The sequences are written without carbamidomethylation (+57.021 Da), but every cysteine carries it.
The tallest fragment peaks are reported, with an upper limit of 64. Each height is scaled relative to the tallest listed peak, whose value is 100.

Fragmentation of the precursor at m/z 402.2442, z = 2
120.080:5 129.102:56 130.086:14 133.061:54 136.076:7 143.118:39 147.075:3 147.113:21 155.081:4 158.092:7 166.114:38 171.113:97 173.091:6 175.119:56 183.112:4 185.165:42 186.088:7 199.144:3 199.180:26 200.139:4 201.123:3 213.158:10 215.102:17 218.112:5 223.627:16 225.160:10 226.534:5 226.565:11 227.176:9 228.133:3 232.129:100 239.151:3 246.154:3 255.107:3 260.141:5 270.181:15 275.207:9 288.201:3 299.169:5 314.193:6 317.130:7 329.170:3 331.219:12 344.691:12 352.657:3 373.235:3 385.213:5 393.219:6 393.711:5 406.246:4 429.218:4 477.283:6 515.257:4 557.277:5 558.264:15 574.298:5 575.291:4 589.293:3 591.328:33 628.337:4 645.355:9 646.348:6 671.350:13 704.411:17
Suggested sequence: VLNAMKK, probability 0.99
Modifications: none
Chemical formula: C35H66N10O9S
Matched intensity: 23%
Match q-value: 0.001
Source protein: Transcriptional regulator (Ferpe_0437, H9UAN4)
Protein positions: 36-42
Species: Fervidobacterium pennivorans
Order not shown by the fragments: none
Fragment ions:
120.080 5 unknown
129.102 56 y1-H2O
130.086 14 y1-NH3
133.061 54 unknown
136.076 7 unknown
143.118 39 unknown
147.075 3 unknown
147.113 21 y1
155.081 4 unknown
158.092 7 unknown
166.114 38 unknown
171.113 97 unknown
173.091 6 unknown
175.119 56 unknown
183.112 4 unknown
185.165 42 a2
186.088 7 unknown
199.144 3 unknown
199.180 26 unknown
200.139 4 unknown
201.123 3 unknown
213.158 10 b2
215.102 17 unknown
218.112 5 unknown
223.627 16 unknown
225.160 10 unknown
226.534 5 unknown
226.565 11 unknown
227.176 9 unknown
228.133 3 unknown
232.129 100 unknown
239.151 3 unknown
246.154 3 unknown
255.107 3 unknown
260.141 5 unknown
270.181 15 unknown
275.207 9 y2
288.201 3 unknown
299.169 5 unknown
314.193 6 unknown
317.130 7 unknown
329.170 3 unknown
331.219 12 unknown
344.691 12 unknown
352.657 3 unknown
373.235 3 unknown
385.213 5 unknown
393.219 6 unknown
393.711 5 unknown
406.246 4 y3
429.218 4 unknown
477.283 6 y4
515.257 4 unknown
557.277 5 unknown
558.264 15 unknown
574.298 5 y5-NH3
575.291 4 unknown
589.293 3 unknown
591.328 33 y5
628.337 4 unknown
645.355 9 unknown
646.348 6 unknown
671.350 13 unknown
704.411 17 y6

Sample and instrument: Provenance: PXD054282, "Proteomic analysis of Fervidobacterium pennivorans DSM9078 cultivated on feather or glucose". The biological material was derived from Fervidobacterium pennivorans DSM 9078. Experimental condition: strain: DSM 9078; genome: CP003260. The protease here was trypsin. Acquisition instrument: Orbitrap Exploris 480.